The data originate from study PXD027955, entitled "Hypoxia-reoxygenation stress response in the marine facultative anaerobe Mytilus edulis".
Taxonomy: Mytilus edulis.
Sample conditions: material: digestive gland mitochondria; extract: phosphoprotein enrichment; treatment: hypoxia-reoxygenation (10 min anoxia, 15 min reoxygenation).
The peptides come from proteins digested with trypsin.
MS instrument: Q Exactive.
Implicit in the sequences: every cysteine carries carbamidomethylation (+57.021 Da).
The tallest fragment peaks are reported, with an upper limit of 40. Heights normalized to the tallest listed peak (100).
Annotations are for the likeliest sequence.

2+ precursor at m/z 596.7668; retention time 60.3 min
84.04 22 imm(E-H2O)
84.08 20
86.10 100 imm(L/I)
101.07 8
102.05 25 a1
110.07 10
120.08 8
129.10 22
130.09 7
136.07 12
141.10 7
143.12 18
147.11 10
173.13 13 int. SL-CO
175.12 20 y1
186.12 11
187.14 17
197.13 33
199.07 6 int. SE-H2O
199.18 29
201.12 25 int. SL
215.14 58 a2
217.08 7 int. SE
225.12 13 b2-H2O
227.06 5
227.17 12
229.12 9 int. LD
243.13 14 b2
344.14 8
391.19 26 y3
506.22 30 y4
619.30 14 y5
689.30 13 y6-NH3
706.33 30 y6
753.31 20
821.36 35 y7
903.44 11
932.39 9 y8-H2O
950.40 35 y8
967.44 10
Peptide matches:
1. ELEDSLDSER (good, 90%)
Mods: none
Calculated monoisotopic mass: 1191.5255 Da
Mass error: -5.4 ppm
Explained intensity: 64%
Bonds covered: 7 of 9
Organism: Mytilus edulis
Residues whose order the peaks leave open: E1-L2, S8-E9